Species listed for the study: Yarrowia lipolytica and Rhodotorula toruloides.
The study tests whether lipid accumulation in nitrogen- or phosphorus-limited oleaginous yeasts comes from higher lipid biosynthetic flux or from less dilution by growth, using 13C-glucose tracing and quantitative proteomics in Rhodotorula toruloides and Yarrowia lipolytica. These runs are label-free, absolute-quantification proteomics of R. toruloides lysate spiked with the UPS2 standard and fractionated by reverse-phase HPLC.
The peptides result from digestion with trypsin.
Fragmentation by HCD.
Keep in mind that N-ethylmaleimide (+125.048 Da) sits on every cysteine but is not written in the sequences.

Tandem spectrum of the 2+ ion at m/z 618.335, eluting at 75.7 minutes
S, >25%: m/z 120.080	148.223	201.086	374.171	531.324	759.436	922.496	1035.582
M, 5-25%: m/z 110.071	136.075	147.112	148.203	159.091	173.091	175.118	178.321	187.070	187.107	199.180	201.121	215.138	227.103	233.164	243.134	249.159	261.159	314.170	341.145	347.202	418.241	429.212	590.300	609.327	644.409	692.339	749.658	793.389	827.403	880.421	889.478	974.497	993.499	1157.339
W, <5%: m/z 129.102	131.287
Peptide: AEIYDLLAATR 99%
Matched intensity: 50%
Bond coverage: 8 of 10
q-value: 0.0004
Neutral mass: 1234.655 Da
Residues whose order the peaks leave open: A1-E2, A9-T10
Matched peaks: 175.118 -> y1+; 347.202 -> y3+; 418.241 -> y4+; 531.324 -> y5+; 644.409 -> y6+; 759.436 -> y7+; 922.496 -> y8+; 1035.582 -> y9+; 201.086 -> b2+; 314.170 -> b3+; 173.091 -> a2+; 609.327 -> precursor-H2O++; 215.138 -> internal EI-CO; 243.134 -> internal EI; 136.075 -> immonium Y